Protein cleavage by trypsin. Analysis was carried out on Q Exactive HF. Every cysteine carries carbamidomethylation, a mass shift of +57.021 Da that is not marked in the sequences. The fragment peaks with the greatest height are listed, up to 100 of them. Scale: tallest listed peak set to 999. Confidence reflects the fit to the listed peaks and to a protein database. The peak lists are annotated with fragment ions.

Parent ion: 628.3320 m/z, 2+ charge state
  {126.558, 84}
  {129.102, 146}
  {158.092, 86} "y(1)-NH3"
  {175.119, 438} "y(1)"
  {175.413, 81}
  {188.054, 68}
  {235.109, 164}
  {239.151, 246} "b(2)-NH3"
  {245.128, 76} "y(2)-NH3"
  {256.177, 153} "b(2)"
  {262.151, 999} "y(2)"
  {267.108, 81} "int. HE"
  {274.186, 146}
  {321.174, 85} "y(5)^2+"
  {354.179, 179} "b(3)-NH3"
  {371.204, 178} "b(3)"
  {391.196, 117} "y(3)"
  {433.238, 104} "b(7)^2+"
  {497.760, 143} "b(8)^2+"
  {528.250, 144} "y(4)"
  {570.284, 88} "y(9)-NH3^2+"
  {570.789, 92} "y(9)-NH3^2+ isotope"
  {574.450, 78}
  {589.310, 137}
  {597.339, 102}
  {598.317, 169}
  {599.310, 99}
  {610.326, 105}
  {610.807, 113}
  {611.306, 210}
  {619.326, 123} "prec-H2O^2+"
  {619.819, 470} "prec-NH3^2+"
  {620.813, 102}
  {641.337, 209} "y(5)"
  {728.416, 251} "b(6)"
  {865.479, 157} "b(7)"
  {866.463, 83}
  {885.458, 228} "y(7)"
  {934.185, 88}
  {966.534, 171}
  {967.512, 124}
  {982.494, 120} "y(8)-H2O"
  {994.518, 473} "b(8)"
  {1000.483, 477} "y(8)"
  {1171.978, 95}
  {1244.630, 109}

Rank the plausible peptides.
VRDMIIHESR, very high